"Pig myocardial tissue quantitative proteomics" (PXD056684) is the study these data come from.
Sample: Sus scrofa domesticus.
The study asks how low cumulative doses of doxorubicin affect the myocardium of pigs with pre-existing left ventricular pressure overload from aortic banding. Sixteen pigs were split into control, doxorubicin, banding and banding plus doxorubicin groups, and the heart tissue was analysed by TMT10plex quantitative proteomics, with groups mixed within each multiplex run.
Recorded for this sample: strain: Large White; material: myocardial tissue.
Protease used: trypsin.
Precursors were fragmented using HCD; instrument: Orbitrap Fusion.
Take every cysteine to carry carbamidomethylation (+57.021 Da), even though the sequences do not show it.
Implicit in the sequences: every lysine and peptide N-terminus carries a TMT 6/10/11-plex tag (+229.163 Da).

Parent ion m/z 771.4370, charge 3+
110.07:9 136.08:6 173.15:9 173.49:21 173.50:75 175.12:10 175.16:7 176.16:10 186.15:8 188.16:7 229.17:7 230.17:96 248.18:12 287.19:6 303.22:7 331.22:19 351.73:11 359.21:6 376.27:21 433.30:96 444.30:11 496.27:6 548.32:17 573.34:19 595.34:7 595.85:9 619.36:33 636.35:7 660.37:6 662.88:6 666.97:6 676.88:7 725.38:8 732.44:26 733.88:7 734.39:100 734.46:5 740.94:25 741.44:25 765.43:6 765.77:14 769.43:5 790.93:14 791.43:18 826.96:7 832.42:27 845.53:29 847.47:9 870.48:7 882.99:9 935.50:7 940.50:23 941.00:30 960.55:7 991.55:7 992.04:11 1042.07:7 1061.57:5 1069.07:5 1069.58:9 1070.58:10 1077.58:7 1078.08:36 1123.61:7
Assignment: TLESGDKYDIIADGK
Probability: 99%
Formula: C94[13C]12H173N20[15N]3O33 | Theoretical neutral mass: 2311.2880 Da | Precursor mass error: +0.5 ppm | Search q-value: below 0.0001 | Residues the ladder does not order: G5-D6
Assignments:
110.07 9 ?
136.08 6 imm. Y
173.15 9 ?
173.49 21 ?
173.50 75 ?
175.12 10 ?
175.16 7 ?
176.16 10 ?
186.15 8 ?
188.16 7 ?
229.17 7 ?
230.17 96 whole tag
248.18 12 ?
287.19 6 ?
303.22 7 a1
331.22 19 b1
351.73 11 ?
359.21 6 ?
376.27 21 y1
433.30 96 y2
444.30 11 b2
496.27 6 ?
548.32 17 y3
573.34 19 b3
595.34 7 b7^2
595.85 9 b7^2+i
619.36 33 y4
636.35 7 internal-DKY
660.37 6 b4
662.88 6 ?
666.97 6 ?
676.88 7 b8^2
725.38 8 b9-18^2
732.44 26 y5
733.88 7 ?
734.39 100 b9^2
734.46 5 ?
740.94 25 y9^2
741.44 25 y9^2+i
765.43 6 parent-18^3
765.77 14 parent-17^3
769.43 5 ?
790.93 14 b10^2
791.43 18 b10^2+i
826.96 7 y11^2
832.42 27 b6
845.53 29 y6
847.47 9 b11^2
870.48 7 y12^2
882.99 9 b12^2
935.50 7 ?
940.50 23 b13^2
941.00 30 b13^2+i
960.55 7 y7
991.55 7 y14^2
992.04 11 y14^2+i
1042.07 7 ?
1061.57 5 ?
1069.07 5 ?
1069.58 9 ?
1070.58 10 ?
1077.58 7 ?
1078.08 36 ?
1123.61 7 y8